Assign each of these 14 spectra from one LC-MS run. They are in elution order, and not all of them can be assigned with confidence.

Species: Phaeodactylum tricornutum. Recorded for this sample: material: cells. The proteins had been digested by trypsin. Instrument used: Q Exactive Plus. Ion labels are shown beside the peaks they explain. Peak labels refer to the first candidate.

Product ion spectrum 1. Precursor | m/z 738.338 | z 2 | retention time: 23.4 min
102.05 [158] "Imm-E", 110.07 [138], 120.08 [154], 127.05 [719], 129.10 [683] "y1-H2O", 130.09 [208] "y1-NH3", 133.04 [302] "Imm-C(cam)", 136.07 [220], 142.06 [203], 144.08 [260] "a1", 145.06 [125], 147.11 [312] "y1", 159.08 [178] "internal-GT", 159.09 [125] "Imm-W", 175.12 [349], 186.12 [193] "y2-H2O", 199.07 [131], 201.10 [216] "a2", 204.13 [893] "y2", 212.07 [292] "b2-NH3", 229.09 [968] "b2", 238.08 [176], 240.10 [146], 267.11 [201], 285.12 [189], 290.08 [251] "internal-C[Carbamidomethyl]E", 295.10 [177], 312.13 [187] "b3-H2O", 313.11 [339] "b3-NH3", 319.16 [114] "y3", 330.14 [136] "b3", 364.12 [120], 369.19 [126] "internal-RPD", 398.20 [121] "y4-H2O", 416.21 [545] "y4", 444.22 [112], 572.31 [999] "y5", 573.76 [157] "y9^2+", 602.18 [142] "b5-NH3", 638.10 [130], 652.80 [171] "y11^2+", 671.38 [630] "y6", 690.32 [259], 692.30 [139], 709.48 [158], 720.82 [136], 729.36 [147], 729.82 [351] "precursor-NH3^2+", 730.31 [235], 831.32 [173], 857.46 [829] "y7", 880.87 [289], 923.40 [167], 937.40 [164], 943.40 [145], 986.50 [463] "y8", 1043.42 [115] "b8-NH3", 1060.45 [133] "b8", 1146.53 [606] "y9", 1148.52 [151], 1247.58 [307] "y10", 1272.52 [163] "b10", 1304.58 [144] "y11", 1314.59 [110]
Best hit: [Carbamidomethyl]-NGTC[Carbamidomethyl]EWVRPDGK
Estimated confidence: fairly confident, 85%
Alternatives: none of these (doubtful, 15%)

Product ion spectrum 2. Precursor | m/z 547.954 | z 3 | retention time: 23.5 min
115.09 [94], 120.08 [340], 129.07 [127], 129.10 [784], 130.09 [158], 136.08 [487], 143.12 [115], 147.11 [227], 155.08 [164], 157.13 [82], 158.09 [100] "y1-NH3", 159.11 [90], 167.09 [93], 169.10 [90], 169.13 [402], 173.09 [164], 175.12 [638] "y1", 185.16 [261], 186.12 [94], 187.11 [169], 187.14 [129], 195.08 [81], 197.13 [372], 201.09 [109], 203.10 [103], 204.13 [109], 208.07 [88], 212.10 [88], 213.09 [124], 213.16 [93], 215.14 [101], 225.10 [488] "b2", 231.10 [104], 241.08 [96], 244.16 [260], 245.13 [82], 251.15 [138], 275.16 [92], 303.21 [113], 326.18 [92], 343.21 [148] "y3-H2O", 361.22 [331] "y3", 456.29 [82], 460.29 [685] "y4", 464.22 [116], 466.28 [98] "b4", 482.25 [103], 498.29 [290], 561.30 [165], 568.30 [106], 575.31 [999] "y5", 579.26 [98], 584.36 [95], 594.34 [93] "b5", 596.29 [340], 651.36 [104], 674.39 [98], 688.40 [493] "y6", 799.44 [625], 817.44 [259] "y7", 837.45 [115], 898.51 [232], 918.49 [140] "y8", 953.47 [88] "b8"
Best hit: SHKLQETEIDVSVR selected as M+1
Estimated confidence: tentative, 60%
Alternatives: SHKLQ[Deamidated]ETEIDVSVR (doubtful, 30%)

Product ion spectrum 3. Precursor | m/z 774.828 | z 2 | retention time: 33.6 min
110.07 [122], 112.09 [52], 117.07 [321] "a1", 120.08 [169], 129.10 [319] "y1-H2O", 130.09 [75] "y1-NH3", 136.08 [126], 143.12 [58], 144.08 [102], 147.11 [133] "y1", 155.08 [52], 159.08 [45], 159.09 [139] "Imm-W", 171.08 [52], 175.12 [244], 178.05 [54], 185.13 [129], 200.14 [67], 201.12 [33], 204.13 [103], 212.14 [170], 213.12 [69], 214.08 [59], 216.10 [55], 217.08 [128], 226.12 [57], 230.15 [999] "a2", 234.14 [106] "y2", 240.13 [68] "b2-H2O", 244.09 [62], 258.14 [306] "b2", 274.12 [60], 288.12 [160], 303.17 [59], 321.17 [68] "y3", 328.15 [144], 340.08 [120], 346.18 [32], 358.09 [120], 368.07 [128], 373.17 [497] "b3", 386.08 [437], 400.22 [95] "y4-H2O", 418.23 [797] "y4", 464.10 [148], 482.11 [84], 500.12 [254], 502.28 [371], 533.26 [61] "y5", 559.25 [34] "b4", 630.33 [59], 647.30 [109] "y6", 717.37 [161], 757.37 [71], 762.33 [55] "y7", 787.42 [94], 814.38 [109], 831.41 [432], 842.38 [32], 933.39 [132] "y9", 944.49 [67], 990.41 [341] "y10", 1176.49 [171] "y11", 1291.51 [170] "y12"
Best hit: [Carbamidomethyl]-SLDWGGNDNDPSSK
Estimated confidence: leaning, 70%
Alternatives: none of these (doubtful, 30%)

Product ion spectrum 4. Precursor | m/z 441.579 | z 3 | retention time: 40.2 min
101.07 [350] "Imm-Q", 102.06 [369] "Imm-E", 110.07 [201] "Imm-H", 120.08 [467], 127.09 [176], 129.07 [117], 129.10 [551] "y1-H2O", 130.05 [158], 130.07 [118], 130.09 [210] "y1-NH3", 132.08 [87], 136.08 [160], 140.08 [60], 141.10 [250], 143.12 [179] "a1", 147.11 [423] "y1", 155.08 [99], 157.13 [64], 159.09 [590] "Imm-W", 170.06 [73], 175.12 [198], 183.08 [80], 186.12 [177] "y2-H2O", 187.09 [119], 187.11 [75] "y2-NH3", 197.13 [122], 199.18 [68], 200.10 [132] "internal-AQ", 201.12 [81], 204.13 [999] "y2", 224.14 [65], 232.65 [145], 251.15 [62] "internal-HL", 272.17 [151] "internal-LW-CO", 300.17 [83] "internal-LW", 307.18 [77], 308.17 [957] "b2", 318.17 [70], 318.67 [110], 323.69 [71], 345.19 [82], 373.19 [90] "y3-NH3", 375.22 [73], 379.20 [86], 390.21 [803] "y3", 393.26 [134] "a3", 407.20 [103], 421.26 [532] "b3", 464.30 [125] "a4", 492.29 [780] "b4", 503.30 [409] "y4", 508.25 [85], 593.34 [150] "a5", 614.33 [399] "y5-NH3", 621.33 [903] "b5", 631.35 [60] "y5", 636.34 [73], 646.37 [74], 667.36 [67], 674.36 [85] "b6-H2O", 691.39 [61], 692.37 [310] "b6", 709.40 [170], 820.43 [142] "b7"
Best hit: [Carbamidomethyl]-IHLAEAQLWGK
Estimated confidence: tentative, 45%
Alternatives: IH[Carbamidomethyl]LAEAQLWGK (doubtful, 30%); none of these (doubtful, 25%)

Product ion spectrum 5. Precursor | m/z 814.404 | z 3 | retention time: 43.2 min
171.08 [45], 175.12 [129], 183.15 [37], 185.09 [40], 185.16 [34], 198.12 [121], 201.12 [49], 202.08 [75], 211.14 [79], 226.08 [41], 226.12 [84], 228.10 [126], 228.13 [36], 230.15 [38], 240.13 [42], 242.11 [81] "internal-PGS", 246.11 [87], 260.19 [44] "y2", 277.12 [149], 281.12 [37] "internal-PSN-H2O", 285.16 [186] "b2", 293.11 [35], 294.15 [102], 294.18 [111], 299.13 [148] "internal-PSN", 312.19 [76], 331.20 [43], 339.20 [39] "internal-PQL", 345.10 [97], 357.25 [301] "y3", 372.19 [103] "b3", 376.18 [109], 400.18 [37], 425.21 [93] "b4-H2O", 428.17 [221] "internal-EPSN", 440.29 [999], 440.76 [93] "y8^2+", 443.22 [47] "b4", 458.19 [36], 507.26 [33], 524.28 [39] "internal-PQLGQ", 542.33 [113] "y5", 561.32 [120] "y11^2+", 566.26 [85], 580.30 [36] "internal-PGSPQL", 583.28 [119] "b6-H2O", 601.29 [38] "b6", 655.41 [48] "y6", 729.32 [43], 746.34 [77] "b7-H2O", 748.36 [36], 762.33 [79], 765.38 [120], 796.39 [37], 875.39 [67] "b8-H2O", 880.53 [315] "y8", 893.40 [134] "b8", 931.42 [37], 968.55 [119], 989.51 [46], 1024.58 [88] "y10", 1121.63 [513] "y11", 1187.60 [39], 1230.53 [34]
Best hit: [Carbamidomethyl]-LNSAGTYEPSNEPGSPQLGQPLK
Estimated confidence: leaning, 75%
Alternatives: none of these (doubtful, 25%)

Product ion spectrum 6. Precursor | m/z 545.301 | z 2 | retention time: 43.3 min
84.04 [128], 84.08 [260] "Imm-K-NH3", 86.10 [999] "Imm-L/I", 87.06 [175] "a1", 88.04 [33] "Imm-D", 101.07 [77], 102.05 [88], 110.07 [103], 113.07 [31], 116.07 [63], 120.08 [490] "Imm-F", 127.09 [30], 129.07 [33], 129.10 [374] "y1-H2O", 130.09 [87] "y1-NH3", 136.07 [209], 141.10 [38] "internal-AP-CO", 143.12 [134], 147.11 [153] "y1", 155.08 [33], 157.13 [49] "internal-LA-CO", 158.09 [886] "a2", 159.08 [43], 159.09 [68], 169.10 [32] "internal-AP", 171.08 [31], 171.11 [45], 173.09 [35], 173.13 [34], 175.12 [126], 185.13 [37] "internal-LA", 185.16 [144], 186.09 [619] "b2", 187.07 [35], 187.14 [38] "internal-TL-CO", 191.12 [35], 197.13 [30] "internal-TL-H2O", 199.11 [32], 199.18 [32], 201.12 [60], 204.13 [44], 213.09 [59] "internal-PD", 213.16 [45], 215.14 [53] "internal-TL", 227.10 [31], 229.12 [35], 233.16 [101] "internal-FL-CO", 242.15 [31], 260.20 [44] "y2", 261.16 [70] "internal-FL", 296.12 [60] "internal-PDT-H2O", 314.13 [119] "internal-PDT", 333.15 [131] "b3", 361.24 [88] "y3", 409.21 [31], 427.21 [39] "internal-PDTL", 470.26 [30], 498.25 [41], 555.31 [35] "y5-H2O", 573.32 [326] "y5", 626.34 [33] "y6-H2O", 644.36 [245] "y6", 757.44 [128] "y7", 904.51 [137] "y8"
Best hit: [Carbamidomethyl]-GAFLAPDTLK
Estimated confidence: leaning, 70%
Alternatives: none of these (doubtful, 30%)

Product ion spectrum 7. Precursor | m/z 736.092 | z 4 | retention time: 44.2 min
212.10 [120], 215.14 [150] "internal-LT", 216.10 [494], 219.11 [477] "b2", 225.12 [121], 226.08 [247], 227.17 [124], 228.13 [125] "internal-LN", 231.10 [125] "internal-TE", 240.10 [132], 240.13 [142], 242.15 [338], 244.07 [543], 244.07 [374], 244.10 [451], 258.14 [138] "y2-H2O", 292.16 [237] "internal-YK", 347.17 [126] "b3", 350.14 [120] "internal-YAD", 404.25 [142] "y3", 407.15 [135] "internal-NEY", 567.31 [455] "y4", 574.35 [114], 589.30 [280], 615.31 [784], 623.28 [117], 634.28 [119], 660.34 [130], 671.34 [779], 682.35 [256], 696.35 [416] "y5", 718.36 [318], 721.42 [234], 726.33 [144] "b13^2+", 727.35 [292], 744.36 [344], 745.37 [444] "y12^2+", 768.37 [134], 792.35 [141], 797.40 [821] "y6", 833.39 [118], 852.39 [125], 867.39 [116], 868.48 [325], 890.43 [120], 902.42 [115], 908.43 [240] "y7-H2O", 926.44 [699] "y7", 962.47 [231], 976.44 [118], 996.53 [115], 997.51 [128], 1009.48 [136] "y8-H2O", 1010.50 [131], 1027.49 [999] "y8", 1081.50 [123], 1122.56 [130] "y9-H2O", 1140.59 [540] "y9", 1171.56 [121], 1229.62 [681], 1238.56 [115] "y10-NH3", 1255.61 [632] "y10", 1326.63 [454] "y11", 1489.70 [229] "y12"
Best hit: FAQDTGKEM[Oxidation]ALNEYADLTETEYKEK selected as M+1
Estimated confidence: confident, 98%
Alternatives: none close

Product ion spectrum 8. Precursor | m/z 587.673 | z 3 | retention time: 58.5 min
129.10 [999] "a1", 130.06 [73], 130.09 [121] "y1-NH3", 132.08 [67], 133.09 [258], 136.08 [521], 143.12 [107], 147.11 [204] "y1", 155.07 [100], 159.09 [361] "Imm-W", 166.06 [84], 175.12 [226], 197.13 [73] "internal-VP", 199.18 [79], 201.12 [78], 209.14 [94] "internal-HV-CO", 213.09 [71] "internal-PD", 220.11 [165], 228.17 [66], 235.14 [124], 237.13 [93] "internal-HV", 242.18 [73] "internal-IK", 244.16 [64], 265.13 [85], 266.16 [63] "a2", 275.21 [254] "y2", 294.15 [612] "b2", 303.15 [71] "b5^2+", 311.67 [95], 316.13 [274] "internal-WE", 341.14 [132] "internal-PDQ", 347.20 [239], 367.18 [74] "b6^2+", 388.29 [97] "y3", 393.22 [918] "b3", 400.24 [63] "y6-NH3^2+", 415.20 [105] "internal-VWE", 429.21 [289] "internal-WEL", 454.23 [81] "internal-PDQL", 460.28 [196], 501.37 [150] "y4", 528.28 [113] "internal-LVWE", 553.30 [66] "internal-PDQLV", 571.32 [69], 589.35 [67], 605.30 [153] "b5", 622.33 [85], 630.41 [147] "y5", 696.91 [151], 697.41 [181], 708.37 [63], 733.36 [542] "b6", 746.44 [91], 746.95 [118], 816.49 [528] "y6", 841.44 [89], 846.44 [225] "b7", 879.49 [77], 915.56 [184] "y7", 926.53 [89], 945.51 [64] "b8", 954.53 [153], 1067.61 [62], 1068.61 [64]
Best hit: [Carbamidomethyl]-VHVPDQLVWELIKK
Estimated confidence: tentative, 50%
Alternatives: VH[Carbamidomethyl]VPDQLVWELIKK (doubtful, 25%); none of these (doubtful, 25%)

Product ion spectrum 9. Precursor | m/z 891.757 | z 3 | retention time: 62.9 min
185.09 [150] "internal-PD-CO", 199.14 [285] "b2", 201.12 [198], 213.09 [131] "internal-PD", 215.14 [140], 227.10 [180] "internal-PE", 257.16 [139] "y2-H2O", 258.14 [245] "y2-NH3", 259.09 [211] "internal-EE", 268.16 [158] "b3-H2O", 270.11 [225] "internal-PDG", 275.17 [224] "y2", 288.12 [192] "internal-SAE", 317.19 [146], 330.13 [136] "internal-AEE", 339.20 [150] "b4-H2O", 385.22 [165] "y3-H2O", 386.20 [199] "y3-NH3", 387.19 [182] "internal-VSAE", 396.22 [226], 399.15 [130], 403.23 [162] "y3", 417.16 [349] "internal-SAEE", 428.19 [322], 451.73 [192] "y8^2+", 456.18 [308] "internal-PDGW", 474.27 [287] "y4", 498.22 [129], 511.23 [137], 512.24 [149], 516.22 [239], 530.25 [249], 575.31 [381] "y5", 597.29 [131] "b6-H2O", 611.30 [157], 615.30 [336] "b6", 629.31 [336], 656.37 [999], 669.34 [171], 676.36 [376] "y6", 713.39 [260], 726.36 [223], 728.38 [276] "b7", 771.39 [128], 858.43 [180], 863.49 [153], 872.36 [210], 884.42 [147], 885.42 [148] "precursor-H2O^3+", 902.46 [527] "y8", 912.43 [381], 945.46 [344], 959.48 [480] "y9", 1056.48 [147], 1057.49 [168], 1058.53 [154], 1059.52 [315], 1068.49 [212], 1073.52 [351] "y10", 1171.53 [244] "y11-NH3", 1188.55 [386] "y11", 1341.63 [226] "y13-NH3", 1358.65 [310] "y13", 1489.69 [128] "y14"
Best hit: VVSAEEIPDGWMGLDNGPETTAQQK selected as M+1
Estimated confidence: confident, 99%
Alternatives: none close

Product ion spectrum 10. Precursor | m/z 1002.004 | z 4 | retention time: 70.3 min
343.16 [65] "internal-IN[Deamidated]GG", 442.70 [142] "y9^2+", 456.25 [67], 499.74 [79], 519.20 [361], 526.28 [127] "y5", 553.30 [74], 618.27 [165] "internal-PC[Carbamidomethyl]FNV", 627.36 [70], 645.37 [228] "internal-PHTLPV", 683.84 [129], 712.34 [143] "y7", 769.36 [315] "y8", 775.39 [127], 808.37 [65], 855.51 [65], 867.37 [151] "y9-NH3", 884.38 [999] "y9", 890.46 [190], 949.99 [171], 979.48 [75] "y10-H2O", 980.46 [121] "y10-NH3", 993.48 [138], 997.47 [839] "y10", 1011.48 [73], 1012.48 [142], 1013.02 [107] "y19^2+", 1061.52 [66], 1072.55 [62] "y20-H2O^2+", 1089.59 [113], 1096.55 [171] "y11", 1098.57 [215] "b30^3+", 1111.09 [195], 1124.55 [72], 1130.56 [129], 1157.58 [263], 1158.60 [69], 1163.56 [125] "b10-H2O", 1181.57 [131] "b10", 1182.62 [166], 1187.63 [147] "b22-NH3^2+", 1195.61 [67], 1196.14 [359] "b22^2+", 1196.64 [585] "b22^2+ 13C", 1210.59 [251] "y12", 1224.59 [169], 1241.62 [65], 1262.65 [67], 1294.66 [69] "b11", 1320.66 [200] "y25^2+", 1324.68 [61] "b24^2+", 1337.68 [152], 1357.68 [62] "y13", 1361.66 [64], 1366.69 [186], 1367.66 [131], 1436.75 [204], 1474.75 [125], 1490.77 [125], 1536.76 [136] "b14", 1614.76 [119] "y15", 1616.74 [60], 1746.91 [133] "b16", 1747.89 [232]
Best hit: GIPLWQHYADIAGNPIPHTLPVPC[Carbamidomethyl]FNVIN[Deamidated]GGEHAGNK
Estimated confidence: fairly confident, 90%
Alternatives: none close

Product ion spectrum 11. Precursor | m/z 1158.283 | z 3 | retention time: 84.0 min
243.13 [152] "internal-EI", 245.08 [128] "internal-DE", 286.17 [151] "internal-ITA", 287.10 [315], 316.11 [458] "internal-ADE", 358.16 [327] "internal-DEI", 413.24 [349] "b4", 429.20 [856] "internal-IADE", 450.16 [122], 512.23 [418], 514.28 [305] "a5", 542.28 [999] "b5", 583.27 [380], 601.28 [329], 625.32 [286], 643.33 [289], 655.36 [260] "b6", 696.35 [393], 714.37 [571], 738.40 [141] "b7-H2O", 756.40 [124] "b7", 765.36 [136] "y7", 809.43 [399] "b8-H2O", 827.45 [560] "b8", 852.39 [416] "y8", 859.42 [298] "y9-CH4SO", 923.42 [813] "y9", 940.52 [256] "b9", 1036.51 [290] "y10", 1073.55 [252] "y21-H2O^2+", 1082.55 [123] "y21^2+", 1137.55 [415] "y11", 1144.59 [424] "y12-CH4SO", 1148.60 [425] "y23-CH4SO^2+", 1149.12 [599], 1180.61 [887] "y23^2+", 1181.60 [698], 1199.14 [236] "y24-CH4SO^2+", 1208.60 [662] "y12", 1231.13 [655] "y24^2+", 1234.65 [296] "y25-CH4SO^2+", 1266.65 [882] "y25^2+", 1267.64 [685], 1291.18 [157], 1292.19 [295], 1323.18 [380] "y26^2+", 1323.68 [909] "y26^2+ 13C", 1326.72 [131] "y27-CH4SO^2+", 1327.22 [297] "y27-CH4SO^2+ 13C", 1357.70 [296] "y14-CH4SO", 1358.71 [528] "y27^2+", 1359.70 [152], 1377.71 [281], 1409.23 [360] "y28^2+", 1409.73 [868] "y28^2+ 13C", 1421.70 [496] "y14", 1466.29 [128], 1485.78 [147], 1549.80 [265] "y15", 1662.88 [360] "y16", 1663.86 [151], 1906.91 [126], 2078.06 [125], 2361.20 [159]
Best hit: IIADEITAIATPVSGIEDLKNVATIASGSIEM[Oxidation]GR selected as M+1
Estimated confidence: confident, 99%
Alternatives: none close

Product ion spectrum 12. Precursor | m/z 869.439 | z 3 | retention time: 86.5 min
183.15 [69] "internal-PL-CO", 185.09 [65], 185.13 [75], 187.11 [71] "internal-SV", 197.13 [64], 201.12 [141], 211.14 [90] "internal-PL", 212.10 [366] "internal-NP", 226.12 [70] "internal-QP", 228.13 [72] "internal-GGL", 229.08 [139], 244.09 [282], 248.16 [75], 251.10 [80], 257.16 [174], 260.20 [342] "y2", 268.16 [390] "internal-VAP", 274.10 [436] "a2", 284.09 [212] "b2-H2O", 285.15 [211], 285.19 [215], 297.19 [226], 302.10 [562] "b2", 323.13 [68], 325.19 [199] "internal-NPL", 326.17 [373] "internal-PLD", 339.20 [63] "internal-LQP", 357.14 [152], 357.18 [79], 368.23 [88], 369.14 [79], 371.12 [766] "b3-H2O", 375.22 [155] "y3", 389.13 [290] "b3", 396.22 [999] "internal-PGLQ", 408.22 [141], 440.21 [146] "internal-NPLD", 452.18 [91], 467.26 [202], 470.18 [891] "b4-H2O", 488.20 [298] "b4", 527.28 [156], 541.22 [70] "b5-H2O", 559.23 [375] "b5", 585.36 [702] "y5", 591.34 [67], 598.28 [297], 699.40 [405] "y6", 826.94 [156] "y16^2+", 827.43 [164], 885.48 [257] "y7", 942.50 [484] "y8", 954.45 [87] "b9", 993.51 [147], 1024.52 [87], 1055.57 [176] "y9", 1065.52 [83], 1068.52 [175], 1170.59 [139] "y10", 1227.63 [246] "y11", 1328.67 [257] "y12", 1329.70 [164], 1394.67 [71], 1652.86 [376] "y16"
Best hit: [Carbamidomethyl]-DESVAPGLQPGGLTGDLGWNPLDIK
Estimated confidence: tentative, 50%
Alternatives: DE[Carbamidomethyl]SVAPGLQPGGLTGDLGWNPLDIK (doubtful, 10%); D[Carbamidomethyl]ESVAPGLQPGGLTGDLGWNPLDIK (doubtful, 10%); none of these (doubtful, 30%)

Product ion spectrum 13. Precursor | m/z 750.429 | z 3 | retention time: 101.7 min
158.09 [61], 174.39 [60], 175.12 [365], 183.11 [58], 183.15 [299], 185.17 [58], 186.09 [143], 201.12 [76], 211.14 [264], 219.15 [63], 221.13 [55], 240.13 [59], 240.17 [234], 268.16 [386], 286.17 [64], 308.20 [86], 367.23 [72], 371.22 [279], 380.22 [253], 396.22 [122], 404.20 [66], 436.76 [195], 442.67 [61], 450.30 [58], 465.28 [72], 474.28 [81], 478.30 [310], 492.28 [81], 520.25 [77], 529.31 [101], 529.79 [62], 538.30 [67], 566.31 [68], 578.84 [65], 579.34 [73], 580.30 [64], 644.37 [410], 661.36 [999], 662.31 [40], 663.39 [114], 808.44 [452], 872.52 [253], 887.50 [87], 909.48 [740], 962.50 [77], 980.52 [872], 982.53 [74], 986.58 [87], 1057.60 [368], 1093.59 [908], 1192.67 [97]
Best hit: not identified

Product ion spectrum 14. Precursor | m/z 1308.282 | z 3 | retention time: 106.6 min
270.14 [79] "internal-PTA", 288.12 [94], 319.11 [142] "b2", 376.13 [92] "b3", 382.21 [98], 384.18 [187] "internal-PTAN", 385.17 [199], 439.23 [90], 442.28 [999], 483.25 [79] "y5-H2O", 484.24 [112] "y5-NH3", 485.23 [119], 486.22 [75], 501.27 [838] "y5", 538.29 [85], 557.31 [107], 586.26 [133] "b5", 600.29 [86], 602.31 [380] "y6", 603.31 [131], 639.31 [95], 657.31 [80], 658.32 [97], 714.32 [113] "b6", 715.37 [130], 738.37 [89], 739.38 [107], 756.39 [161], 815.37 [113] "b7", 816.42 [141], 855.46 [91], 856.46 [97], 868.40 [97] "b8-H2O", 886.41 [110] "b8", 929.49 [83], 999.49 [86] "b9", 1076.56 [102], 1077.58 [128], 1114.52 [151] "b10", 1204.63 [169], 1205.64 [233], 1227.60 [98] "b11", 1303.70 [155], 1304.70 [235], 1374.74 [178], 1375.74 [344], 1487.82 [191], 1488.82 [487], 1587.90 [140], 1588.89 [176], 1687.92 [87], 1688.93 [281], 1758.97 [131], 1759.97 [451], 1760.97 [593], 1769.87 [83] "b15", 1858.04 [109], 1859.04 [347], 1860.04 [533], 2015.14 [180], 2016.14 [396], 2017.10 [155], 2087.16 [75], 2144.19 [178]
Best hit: [Carbamidomethyl]-TC[Carbamidomethyl]GPLQTALDLWKDISFNYTSTDTSDFSVTPTANV
Estimated confidence: doubtful, 30%
Alternatives: none of these (leaning, 70%)